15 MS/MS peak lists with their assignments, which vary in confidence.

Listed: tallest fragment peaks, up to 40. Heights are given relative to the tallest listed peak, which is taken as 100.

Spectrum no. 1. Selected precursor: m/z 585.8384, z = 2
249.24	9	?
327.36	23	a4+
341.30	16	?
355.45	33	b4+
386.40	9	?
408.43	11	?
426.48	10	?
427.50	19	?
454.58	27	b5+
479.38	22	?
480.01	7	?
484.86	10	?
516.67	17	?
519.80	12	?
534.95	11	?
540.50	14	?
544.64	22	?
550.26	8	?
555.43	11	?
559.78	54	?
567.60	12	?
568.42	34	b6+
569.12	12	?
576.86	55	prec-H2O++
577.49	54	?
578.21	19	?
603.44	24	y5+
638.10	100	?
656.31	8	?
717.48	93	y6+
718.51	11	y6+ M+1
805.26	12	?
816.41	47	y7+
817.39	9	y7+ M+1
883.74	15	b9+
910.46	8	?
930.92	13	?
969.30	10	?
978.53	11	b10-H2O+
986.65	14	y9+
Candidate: AIGIVNSPMLR - 0.99
Bonds covered: 5 of 10; Species: Serendipita vermifera; Measured neutral mass: 1169.662 Da; Peptide ends: one end was not made by the enzyme; Residues whose order the peaks leave open: A1-I2, G3-I4, S7-M9, L10-R11

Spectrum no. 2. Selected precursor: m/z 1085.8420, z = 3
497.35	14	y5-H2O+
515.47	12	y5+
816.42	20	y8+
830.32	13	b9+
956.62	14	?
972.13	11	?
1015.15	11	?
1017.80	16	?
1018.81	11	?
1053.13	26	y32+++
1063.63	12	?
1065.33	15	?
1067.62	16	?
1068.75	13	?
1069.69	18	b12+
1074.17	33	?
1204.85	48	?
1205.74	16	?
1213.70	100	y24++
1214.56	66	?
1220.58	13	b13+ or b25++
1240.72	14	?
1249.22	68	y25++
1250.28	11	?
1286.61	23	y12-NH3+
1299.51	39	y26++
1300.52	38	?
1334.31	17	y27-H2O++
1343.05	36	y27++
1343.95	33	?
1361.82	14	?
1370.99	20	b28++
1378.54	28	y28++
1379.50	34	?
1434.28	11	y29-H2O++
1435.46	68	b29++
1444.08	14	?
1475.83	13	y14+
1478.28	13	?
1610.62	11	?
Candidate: VAEAEASTAPAAEEASTTAATEETKTAEEPAAK with a sodium ion in place of a proton (+21.982 Da) (unlocalised) - 0.40
Measured neutral mass: 3254.504 Da

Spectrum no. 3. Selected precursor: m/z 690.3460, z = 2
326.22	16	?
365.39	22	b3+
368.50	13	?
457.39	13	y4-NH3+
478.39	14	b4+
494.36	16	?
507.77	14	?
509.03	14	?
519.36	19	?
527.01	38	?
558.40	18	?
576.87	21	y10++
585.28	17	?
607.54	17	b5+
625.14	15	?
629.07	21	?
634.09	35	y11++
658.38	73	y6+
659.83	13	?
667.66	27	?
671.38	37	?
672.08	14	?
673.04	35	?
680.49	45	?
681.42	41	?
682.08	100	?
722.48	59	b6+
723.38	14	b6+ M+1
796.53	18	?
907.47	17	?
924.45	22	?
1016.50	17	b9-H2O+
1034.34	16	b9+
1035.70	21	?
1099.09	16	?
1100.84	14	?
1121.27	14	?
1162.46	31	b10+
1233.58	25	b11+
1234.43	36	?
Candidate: LNDLEDALQQAK with a sodium ion in place of a proton (+21.982 Da) (unlocalised) - 0.90
Species: Homo sapiens; Measured neutral mass: 1378.677 Da

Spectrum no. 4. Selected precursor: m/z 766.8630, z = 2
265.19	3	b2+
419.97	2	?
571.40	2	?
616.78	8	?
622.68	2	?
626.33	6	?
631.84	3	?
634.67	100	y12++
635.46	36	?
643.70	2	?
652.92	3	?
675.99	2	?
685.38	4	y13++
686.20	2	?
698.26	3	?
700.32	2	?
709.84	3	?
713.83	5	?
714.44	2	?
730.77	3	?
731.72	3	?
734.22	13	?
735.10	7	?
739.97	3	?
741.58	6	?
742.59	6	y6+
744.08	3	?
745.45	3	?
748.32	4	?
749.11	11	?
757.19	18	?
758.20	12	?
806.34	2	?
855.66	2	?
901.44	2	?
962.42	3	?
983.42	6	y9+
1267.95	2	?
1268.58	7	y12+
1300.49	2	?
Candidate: YTPSTGALSEQ[+0.9840]YSK - 0.35
Measured neutral mass: 1531.711 Da

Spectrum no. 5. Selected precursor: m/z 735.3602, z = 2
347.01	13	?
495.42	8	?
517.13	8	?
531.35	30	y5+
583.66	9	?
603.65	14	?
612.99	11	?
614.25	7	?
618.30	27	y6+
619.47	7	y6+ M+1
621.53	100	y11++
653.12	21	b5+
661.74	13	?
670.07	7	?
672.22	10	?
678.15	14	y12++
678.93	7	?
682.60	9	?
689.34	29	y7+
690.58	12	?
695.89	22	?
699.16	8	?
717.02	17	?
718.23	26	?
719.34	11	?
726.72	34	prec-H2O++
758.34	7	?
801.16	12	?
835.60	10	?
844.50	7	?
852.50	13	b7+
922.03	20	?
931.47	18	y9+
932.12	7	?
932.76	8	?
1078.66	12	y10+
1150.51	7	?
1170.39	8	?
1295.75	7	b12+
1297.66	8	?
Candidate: DIYFNQASN[+0.9840]GIAR - 0.90
Bonds covered: 9 of 12; Species: Serendipita vermifera; Measured neutral mass: 1468.706 Da; Residues whose order the peaks leave open: N9-A12

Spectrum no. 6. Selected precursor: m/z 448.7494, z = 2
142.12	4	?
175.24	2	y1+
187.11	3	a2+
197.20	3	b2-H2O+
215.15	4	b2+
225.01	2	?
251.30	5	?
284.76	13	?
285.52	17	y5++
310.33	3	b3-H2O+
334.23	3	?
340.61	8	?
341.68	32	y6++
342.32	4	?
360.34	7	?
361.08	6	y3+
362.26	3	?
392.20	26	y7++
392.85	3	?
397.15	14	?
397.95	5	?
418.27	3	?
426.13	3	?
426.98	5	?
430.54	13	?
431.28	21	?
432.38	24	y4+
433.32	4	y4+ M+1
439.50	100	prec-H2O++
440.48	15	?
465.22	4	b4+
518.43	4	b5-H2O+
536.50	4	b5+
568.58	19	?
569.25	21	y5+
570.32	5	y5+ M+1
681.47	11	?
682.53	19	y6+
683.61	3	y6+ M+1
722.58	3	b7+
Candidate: LTIHAGQ[+0.9840]R - 0.95
Bonds covered: 6 of 7; Species: Serendipita vermifera; Measured neutral mass: 895.484 Da; Residues whose order the peaks leave open: G6-Q7

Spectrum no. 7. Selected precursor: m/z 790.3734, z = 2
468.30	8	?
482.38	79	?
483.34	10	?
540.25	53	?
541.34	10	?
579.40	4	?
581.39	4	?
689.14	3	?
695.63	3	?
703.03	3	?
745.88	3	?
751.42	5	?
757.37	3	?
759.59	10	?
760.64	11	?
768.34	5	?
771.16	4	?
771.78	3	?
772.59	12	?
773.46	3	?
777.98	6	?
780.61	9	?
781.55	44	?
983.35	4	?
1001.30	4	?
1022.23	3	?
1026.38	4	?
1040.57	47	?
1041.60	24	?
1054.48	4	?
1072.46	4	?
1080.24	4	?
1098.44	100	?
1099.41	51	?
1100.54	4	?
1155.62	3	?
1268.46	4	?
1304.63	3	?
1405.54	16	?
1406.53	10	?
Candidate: unidentified
Measured neutral mass: 1578.732 Da

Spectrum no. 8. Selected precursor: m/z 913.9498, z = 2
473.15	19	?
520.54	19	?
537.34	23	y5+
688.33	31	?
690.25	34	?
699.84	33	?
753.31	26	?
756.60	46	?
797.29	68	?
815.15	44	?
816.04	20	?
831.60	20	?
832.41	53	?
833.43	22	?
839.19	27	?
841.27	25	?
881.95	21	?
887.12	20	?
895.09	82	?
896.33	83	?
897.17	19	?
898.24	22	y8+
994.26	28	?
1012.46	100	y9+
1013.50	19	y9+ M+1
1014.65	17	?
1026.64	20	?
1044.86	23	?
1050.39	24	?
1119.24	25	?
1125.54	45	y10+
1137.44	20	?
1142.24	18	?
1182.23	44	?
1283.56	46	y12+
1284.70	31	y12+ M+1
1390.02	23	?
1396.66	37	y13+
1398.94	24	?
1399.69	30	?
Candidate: DTTLLTGINN[+0.9840]FVASM[+15.9949]GR - 0.75 or DTTLLTGIN[+0.9840]NFVASM[+15.9949]GR - 0.25
Species: Serendipita vermifera; Measured neutral mass: 1825.885 Da

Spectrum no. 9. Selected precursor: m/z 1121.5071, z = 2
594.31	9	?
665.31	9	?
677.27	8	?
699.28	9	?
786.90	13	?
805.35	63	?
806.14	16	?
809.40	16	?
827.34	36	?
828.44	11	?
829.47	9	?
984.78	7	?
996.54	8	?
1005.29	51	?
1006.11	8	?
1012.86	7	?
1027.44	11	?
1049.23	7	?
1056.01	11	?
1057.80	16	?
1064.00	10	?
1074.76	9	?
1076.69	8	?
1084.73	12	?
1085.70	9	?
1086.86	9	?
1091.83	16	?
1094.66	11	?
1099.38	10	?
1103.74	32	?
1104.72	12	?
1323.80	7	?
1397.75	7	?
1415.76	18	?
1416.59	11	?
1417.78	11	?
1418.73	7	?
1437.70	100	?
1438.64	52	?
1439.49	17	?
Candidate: unidentified
Measured neutral mass: 2241.000 Da

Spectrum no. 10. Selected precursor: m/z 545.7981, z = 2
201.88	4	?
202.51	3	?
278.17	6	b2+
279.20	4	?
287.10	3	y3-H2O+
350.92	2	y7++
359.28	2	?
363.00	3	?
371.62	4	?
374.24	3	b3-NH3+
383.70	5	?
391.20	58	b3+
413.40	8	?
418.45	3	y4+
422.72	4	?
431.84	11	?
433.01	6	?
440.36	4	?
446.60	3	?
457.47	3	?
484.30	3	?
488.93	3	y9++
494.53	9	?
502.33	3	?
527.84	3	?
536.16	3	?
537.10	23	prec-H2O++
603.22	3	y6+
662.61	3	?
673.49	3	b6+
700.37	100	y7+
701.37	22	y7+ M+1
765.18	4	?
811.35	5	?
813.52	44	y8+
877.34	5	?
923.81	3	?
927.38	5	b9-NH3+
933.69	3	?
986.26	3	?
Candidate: NYIPNAITGK - 0.99
Bonds covered: 5 of 9; Species: Serendipita vermifera; Measured neutral mass: 1089.582 Da; Peptide ends: one end was not made by the enzyme; Residues whose order the peaks leave open: N5-A6, I7-K10

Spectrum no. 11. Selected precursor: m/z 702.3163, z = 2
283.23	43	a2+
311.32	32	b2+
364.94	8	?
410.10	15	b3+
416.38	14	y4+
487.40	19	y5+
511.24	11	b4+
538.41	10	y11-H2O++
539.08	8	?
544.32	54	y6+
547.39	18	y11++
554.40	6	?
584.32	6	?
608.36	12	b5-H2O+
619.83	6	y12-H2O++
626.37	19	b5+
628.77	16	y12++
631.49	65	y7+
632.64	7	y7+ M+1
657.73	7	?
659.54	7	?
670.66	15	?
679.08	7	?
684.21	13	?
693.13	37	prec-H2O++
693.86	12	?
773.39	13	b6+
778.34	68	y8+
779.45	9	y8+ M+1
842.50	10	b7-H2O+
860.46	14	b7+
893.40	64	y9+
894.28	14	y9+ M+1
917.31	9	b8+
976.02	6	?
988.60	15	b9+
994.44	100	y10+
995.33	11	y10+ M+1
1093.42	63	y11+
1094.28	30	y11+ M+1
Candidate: FYVTDFSGAD[-18.0106]GSR - 0.50 or FYVTDFSGADGS[-18.0106]R - 0.35
Species: Serendipita vermifera; Measured neutral mass: 1402.618 Da

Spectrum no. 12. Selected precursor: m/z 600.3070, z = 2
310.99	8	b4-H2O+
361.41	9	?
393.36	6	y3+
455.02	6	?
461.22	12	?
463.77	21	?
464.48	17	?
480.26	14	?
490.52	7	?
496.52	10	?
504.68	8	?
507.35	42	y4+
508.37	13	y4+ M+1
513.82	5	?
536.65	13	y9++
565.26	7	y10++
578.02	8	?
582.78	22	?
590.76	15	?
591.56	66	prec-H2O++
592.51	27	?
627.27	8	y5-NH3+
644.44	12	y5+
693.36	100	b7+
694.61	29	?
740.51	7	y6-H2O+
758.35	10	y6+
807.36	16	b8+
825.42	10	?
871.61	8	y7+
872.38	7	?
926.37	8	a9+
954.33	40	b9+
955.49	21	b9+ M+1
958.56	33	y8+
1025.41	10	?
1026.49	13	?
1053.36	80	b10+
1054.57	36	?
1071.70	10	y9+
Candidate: AGISLNDNFVK with a sodium ion in place of a proton (+21.982 Da) (unlocalised) - 0.90
Species: Serendipita vermifera; Measured neutral mass: 1198.599 Da

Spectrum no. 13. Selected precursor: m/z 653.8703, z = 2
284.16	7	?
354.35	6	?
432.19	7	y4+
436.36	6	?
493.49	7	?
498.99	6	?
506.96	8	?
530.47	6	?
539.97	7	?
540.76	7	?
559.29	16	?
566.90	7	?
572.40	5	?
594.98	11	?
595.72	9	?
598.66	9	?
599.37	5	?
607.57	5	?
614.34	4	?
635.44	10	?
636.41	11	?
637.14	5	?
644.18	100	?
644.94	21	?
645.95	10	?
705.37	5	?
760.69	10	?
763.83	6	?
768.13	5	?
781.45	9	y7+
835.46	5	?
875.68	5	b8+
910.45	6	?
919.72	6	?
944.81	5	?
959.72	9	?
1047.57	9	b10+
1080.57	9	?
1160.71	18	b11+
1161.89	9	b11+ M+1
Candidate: NLGIQDVITALK plus a sodium ion in place of a proton (+21.982 Da), site not determined - 0.90
Species: Serendipita vermifera; Measured neutral mass: 1305.726 Da

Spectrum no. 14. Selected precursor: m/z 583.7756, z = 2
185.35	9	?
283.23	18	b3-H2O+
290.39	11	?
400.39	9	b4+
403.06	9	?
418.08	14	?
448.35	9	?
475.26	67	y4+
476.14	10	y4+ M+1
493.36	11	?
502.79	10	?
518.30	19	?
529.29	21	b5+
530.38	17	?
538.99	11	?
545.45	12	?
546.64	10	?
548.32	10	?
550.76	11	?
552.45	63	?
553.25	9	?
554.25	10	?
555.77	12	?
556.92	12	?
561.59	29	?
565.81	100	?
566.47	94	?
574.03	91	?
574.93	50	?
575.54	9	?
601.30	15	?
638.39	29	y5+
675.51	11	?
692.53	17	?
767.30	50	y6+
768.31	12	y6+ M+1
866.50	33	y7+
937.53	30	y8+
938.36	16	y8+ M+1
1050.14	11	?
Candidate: [+57.0215]-ATAVEYGQDR - 0.50
Measured neutral mass: 1165.537 Da

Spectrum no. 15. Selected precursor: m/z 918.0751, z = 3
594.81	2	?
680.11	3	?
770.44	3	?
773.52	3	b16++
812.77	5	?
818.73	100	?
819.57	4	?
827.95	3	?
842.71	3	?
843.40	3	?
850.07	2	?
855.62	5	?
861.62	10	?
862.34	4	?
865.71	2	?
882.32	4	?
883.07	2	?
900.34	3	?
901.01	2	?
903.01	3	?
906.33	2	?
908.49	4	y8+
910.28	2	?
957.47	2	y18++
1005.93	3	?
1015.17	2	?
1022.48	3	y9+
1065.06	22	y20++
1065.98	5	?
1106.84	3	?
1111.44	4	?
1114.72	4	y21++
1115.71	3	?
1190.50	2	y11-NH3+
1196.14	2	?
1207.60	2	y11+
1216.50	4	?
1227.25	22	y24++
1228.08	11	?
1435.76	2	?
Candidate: AVEPGAVTNDDPASQAGQNPYSDVDGR + a sodium ion in place of a proton (+21.982 Da) (site open) - 0.40
Measured neutral mass: 2751.203 Da

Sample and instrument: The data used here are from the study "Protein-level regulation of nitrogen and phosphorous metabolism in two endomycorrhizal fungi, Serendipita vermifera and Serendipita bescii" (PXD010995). The sample material stems from Serendipita vermifera MAFF 305830. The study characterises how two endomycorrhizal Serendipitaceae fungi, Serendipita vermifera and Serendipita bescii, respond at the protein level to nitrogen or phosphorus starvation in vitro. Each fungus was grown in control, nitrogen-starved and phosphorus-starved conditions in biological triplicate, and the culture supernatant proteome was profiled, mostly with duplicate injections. The proteins were cleaved with trypsin. Fragment m/z values are accurate only to about 0.5.